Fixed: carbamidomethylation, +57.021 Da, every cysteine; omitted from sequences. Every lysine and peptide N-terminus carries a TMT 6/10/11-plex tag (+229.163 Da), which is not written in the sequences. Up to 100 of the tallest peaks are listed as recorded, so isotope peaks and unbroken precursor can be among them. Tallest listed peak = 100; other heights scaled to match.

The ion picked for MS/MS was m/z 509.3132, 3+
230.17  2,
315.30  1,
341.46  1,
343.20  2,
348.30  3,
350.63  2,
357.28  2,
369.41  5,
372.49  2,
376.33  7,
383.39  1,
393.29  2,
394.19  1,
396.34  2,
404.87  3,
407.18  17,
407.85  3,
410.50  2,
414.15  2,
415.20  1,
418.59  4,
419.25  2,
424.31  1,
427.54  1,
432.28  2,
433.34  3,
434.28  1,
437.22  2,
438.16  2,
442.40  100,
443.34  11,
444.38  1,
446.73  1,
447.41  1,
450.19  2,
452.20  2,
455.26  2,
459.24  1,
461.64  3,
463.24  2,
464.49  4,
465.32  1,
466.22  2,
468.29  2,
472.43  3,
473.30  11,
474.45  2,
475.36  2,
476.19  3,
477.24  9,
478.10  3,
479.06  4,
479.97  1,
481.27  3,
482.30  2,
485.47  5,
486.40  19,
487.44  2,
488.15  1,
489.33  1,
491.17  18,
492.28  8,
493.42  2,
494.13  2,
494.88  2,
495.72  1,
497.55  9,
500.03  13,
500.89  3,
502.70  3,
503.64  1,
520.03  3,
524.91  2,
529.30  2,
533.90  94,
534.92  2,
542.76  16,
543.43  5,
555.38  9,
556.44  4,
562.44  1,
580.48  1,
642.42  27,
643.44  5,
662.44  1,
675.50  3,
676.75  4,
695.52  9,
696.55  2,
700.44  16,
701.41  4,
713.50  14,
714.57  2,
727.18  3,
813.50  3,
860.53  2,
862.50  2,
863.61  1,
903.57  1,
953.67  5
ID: AALASGLASIPGLR (99%)
Mods: only the fixed ones; Monoisotopic mass: 1524.9191 Da; Error: -0.8 ppm; Backbone bonds with an ion: 6 of 13; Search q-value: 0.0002; Order not shown by the fragments: A1-L3, A4-G6, P11-R14
What each peak is: 357.28 = y7++, 407.18 = b7++, 442.40 = y4 or y9++, 485.47 = b3, 533.90 = b10-H2O++, 542.76 = b10++, 555.38 = y5, 642.42 = y6, 700.44 = b6, 701.41 = b6 isotope, 713.50 = y7, 714.57 = y7 isotope, 813.50 = b7

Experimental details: Sample species: Synechococcus elongatus PCC 7942 = FACHB-805. Conditions of this sample: strain: PCC 7942; time: dusk; extract: insoluble pellet fraction. Proteins were subjected to digestion with trypsin. How were the spectra acquired? On Orbitrap Fusion Lumos, using CID. The fragment scans are low resolution (about ±0.5 m/z).